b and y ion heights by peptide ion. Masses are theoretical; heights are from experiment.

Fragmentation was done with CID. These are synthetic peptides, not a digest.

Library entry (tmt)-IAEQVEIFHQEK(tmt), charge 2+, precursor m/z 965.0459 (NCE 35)
343.254,0.160 b1+|376.276,0.220 y1+
414.291,0.150 b2+|505.318,0.210 y2+
515.798,0.070 y6++|543.334,0.370 b3+
633.377,0.380 y3+|648.861,0.020 b9++
671.393,0.490 b4+|712.890,0.040 b10++
758.404,0.020 y10++|770.436,1.000 y4+
777.412,0.060 b11++|793.922,0.140 y11++
899.504,0.860 b6+|917.504,0.770 y5+
1012.588,0.710 b7+|1030.588,0.390 y6+
1159.656,0.990 b8+|1258.699,0.270 y8+
1296.715,0.200 b9+|1386.758,0.160 y9+
1424.774,0.130 b10+|1515.800,0.140 y10+
1553.816,0.180 b11+|1586.838,0.250 y11+

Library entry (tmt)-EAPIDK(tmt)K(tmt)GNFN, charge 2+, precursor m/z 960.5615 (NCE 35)
359.213,0.180 b1+|430.250,0.250 b2+
527.303,0.030 b3+|556.839,0.010 b6++
583.358,0.170 y6++|640.387,0.090 b4+
735.468,0.180 b7++|745.940,0.100 y9++
755.414,1.000 b5+|763.979,0.100 b8++
781.459,0.270 y10++|808.451,0.050 y5+
821.001,0.280 b9++|894.535,0.340 b10++
1112.672,0.050 b6+|1165.709,0.500 y6+
1280.736,0.040 y7+|1490.873,0.100 y9+
1561.910,0.050 y10+

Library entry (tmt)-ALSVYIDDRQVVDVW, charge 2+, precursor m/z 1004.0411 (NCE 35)
301.207,0.020 b1+|414.291,0.050 b2+
501.323,0.050 b3+|600.392,0.060 b4+
617.329,0.010 y5+|631.851,0.020 b9++
695.880,0.040 b10++|745.388,0.060 y6+
763.455,0.230 b5+|794.948,0.080 b12++
797.399,0.010 y13++|852.462,1.000 b13++
853.941,0.030 y14++|876.539,0.070 b6+
901.489,0.440 y7+|991.566,0.120 b7+
1016.516,0.140 y8+|1106.593,0.110 b8+
1131.543,0.030 y9+|1244.627,0.020 y10+
1262.694,0.010 b9+|1390.753,0.010 b10+
1407.690,0.050 y11+|1489.821,0.010 b11+
1506.759,0.020 y12+|1593.791,0.040 y13+
1706.875,0.020 y14+

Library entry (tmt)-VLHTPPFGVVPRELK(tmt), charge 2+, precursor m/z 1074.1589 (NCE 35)
329.239,0.080 b1+|376.276,0.030 y1+
442.323,0.160 b2+|489.360,0.020 y2+
579.382,0.170 b3+|618.402,0.010 y3+
637.395,0.040 y9++|680.429,0.300 b4+
734.448,0.140 y11++|777.482,0.010 b5+
784.972,0.060 y12++|829.983,0.020 b13++
853.501,0.040 y13++|871.556,0.110 y5+
886.525,0.030 b14++|910.043,0.080 y14++
970.625,0.050 y6+|1021.603,0.020 b7+
1126.715,0.050 y8+|1177.693,0.030 b9+
1273.783,0.020 y9+|1276.761,0.060 b10+
1370.836,0.060 y10+|1467.889,1.000 y11+
1568.936,0.170 y12+|1658.958,0.020 b13+
1705.995,0.110 y13+|1772.042,0.020 b14+
1819.079,0.060 y14+

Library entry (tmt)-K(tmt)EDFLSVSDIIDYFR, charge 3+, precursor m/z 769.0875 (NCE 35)
294.218,0.020 b1++|322.187,0.010 y2+
358.739,0.080 b2++|416.252,0.940 b3++
485.251,0.390 y3+|489.787,0.160 b4++
546.329,0.270 b5++|587.428,0.020 b1+
589.845,0.230 b6++|600.278,0.070 y4+
639.379,0.160 b7++|682.895,0.130 b8++
713.362,0.110 y5+|716.471,0.020 b2+
740.408,1.000 b9++|796.950,0.220 b10++
826.446,0.300 y6+|831.498,0.070 b3+
853.492,0.070 b11++|911.006,0.660 b12++
941.473,0.100 y7+|978.566,0.040 b4+
992.538,0.050 b13++|1028.505,0.290 y8+
1066.072,0.060 b14++|1091.650,0.040 b5+
1127.573,0.080 y9+|1178.682,0.020 b6+
1214.605,0.150 y10+|1327.689,0.050 y11+
1474.758,0.160 y12+|1589.785,0.010 y13+

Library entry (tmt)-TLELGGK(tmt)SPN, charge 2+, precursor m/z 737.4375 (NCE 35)
230.114,0.160 y2+|317.146,0.020 y3+
331.218,0.230 b1+|444.302,0.240 b2+
572.332,0.080 y9++|573.345,0.910 b3+
579.368,0.870 b7++|622.884,1.000 b8++
671.411,0.400 b9++|674.403,0.080 y4+
686.429,0.460 b4+|731.425,0.060 y5+
743.450,0.150 b5+|788.446,0.520 y6+
800.472,0.070 b6+|901.530,0.470 y7+
1030.573,0.200 y8+|1143.657,0.170 y9+
1157.729,0.060 b7+|1244.761,0.150 b8+

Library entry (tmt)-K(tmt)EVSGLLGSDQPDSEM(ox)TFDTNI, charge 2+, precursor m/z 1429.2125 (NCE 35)
587.428,0.092 b1+|716.471,0.138 b2+
786.953,0.108 b11++|815.539,0.169 b3+
857.371,0.062 y7+|892.993,0.323 b13++
902.571,0.092 b4+|936.509,0.031 b14++
959.593,0.092 b5+|986.414,0.031 y8+
1001.031,0.215 b15++|1072.677,0.323 b6+
1073.446,0.123 y9+|1074.548,0.138 b16++
1125.072,0.062 b17++|1185.761,0.461 b7+
1198.606,0.092 b18++|1242.782,0.154 b8+
1256.120,0.662 b19++|1285.525,0.200 y11+
1306.644,0.108 b20++|1329.814,0.138 b9+
1363.665,0.369 b21++|1413.584,0.031 y12+
1444.841,1.000 b10+|1572.900,0.738 b11+
1672.664,0.062 y15+|1784.979,0.461 b13+
1785.748,0.261 y16+|1872.011,0.031 b14+
1955.854,0.015 y18+

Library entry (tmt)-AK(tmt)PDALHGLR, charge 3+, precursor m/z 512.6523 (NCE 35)
175.119,0.060 y1+|301.207,0.030 b1+
329.736,0.140 b2++|345.224,0.020 y3+
391.219,0.010 y7++|435.776,1.000 b4++
471.295,0.070 b5++|482.283,0.030 y4+
527.837,0.120 b6++|595.367,0.020 y5+
596.366,0.100 b7++|618.375,0.030 y9++
624.877,0.230 b8++|658.465,0.010 b2+
666.405,0.500 y6+|681.419,0.160 b9++
870.545,0.020 b4+|878.484,0.070 y8+
1054.666,0.020 b6+

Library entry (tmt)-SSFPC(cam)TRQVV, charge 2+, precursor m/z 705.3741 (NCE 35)
317.202,0.200 b1+|345.213,0.010 y3+
404.234,0.350 b2+|430.226,0.010 y7++
501.314,0.070 y4+|503.761,0.020 y8++
533.271,0.750 b7++|551.303,1.000 b3+
597.300,0.410 b8++|602.362,0.100 y5+
646.835,0.930 b9++|648.355,0.070 b4+
762.393,0.070 y6+|808.386,0.290 b5+
859.445,0.990 y7+|909.434,0.170 b6+
1006.514,0.240 y8+|1065.535,0.040 b7+
1093.546,0.330 y9+|1193.594,0.020 b8+